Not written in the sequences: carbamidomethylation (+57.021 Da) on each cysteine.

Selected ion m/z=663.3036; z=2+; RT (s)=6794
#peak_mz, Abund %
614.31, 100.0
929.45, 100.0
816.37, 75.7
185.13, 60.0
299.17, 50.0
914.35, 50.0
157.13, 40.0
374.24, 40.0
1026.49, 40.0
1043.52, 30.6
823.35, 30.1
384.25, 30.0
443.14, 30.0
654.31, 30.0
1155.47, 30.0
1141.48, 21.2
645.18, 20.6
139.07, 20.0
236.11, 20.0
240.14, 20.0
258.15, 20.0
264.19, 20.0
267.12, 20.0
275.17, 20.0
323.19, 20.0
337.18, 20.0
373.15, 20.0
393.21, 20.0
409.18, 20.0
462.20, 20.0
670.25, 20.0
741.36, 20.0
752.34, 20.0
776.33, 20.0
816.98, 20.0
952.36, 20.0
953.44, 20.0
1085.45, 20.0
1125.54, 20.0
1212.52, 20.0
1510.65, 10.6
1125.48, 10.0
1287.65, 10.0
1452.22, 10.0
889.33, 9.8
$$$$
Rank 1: LANLS(+79.97)EDEVQK
Est. probability: 99%
Calculated mass: 1324.5912 Da
Share of listed intensity explained: 52%
Bond coverage: 6 of 10
Observed mass: 1324.593 Da
Order not shown by the fragments: S5-E8, Q10-K11
Fragment annotation: {"a2": 157.13, "b2": 185.13, "y2-NH3": 258.15, "y2": 275.17, "b3": 299.17, "y3": 374.24, "prec-H3PO4 2+": 614.31, "prec-H2O 2+": 654.31, "y7-H3PO4": 816.37, "y7": 914.35, "y8-H3PO4": 929.45, "b8": 952.36, "b9-H3PO4": 953.44, "y9": 1141.48, "y10": 1212.52}

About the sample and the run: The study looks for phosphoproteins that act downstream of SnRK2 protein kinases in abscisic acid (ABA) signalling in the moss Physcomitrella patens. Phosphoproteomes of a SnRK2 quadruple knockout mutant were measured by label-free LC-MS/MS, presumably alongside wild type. Recorded for this sample: organism: Physcomitrella patens. Protein cleavage by trypsin. Data acquired on TripleTOF 5600.